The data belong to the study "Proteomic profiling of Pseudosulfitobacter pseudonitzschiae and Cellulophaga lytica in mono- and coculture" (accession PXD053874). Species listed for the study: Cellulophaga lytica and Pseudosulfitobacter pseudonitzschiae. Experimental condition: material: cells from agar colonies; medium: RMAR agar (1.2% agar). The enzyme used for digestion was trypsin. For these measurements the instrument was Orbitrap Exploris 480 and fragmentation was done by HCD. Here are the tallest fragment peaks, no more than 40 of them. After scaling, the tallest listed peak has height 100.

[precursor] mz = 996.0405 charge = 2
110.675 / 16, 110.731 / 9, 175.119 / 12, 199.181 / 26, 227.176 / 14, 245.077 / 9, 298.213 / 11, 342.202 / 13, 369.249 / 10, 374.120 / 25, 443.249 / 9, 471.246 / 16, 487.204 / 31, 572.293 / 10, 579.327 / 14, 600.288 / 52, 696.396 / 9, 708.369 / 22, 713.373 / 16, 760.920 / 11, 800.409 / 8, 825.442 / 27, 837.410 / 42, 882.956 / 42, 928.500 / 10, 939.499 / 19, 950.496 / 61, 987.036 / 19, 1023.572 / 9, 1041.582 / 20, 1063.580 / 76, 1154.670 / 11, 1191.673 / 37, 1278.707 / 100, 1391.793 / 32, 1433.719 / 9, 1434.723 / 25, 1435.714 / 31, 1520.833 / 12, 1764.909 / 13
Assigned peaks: y1 175.12 | y4 579.33 | y5 708.37 | y6 837.41 | y7 950.50 | y8 1063.58 | y9 1191.67 | y10 1278.71 | y11 1391.79 | y11^2 696.40 | y12 1520.83 | y12^2 760.92 | y13^2 825.44 | y14 1764.91 | y14^2 882.96 | y15^2 939.50 | b2 227.18 | b3 342.20 | b4 471.25 | b5 600.29 | b6 713.37 | b7 800.41 | b8 928.50 | b9 1041.58 | b10 1154.67 | b9-H2O 1023.57 | a2 199.18 | a4 443.25 | a5 572.29 | parent-H2O^2 987.04 | int DE 245.08 | int DEE 374.12 | int IDEE 487.20
Interpretation: IIDEEISKLIEEQYLR
Posterior probability: 0.99
Modifications: none
Monoisotopic mass: 1990.0623 Da
Share of listed intensity explained: 88%
Bond coverage: 13 of 15
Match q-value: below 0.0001
Taxon: Cellulophaga lytica
Measured neutral mass: 1990.066 Da
Order not shown by the fragments: Q13-L15